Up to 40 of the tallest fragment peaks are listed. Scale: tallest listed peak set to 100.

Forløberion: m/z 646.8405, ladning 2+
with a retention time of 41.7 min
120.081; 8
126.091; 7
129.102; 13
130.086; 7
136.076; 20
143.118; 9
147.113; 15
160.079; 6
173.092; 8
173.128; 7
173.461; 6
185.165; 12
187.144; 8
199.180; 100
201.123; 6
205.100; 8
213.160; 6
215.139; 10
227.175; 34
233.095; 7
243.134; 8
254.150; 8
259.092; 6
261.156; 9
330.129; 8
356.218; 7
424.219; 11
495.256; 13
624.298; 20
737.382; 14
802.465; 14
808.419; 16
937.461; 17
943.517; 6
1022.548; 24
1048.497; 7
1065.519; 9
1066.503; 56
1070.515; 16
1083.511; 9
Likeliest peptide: LIEEAIEAYNK
Estimated confidence: 99%
Calculated mass: 1291.6660 Da; Precursor error: +0.4 ppm; Share of listed intensity explained: 68%; Neutral mass: 1291.666 Da; Stretches of unproven order: none
Assigned peaks:
129.102,y1-H2O
130.086,y1-NH3
136.076,imm. Y
147.113,y1
199.180,a2
215.139,internal IE-CO
227.175,b2
243.134,internal IE
259.092,internal EE
261.156,y2
330.129,internal EEA
356.218,b3
424.219,y3
495.256,y4
624.298,y5
737.382,y6
808.419,y7
937.461,y8
1048.497,y9-H2O
1066.503,y9

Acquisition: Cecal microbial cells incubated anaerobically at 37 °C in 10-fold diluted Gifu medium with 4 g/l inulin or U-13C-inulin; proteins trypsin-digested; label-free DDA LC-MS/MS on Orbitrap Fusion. Digestion of the proteins employed trypsin. The instrument was Orbitrap Fusion, and the fragmentation method was HCD.